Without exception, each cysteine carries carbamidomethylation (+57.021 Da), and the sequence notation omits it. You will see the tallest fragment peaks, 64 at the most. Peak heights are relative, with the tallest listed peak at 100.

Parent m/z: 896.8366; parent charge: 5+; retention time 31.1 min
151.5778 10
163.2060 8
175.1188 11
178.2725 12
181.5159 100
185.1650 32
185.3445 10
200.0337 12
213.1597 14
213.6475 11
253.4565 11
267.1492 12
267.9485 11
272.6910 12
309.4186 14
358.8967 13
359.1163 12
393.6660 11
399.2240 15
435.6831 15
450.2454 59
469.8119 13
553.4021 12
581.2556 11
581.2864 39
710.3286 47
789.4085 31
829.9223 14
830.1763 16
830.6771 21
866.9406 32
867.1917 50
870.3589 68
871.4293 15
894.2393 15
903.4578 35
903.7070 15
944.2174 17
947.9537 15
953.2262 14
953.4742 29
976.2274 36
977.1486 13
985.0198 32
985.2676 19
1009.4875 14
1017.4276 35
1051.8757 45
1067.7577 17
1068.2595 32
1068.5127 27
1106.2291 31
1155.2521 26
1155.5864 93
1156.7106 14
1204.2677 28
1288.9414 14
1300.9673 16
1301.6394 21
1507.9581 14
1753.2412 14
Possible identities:
1) LVGELPDKFGLTVSHTTRPPREHEVQGGDYFFCEMGAFR (0.90)
Modifications: only the fixed ones; Elemental formula: C200H299N55O59S2; Theoretical neutral mass: 4479.1529 Da; Error: -1.4 ppm; Share of listed intensity explained: 38%; Backbone bonds with an ion: 10 of 38; Neutral mass: 4479.147 Da
Peaks accounted for: 1155.5864: b31³⁺ 13C; 870.3589: y7; 450.2454: y4; 710.3286: y6; 1051.8757: b29³⁺; 581.2864: y5; 1017.4276: y8; 185.1650: a2; 1106.2291: b30³⁺; 1204.2677: b32³⁺; 1155.2521: b31³⁺; 435.6831: y7²⁺; 399.2240: b4; 213.1597: b2; 175.1188: y1

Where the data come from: The sample was obtained from Chlamydomonas reinhardtii. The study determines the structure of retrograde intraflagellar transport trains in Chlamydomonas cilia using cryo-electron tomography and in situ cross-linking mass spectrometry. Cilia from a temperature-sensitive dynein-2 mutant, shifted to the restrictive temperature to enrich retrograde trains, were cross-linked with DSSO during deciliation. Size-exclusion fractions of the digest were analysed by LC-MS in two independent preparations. Conditions of this sample: strain: CC-4422 (dhc1b-3, mt+); genotype: dhc1b-3 temperature-sensitive dynein-2 heavy chain mutant; material: cilia; treatment: 34 °C for 10 hours, in situ DSSO cross-linking; medium: Tris-acetate-phosphate (TAP); extract: DSSO cross-linked peptides, size exclusion chromatography fraction; fraction: SEC B2. Digestion was done with trypsin. Measurements were performed with Orbitrap Eclipse as the instrument.